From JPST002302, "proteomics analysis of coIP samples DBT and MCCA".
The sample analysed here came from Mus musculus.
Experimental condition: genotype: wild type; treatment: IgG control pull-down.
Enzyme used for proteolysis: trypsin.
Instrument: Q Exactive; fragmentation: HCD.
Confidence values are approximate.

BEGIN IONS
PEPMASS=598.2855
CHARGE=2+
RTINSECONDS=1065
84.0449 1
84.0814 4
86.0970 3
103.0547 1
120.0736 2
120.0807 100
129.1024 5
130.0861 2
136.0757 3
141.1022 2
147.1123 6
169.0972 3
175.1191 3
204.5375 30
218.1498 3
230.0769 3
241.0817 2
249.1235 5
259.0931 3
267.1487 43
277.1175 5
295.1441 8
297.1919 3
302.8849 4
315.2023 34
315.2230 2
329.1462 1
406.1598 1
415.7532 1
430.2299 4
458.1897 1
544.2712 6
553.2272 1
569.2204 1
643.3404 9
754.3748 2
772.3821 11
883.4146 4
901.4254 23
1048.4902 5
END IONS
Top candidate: FFEEVNDPAK (very strong)
Elemental formula: C55H78N12O18
Precursor mass error: +0.6 ppm
Explained intensity: 86%
Backbone bonds with an ion: 9 of 9
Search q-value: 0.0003
Organism: Mus musculus
Precursor neutral mass: 1194.556 Da
Ions assigned: 84.0449 E-H2O immonium, 84.0814 K-NH3 immonium, 120.0807 F immonium, 129.1024 y1-H2O, 130.0861 y1-NH3, 141.1022 internal-PA-CO, 147.1123 y1, 169.0972 internal-PA, 218.1498 y2, 230.0769 internal-ND, 241.0817 internal-EE-H2O, 249.1235 internal-FE-CO, 259.0931 internal-EE, 267.1487 a2, 277.1175 internal-FE, 295.1441 b2, 297.1919 y3-H2O, 315.2023 y3, 329.1462 internal-VND, 406.1598 internal-FEE, 430.2299 y4, 458.1897 internal-EVND, 544.2712 y5, 553.2272 b4, 643.3404 y6, 754.3748 y7-H2O, 772.3821 y7, 883.4146 y8-H2O, 901.4254 y8, 1048.4902 y9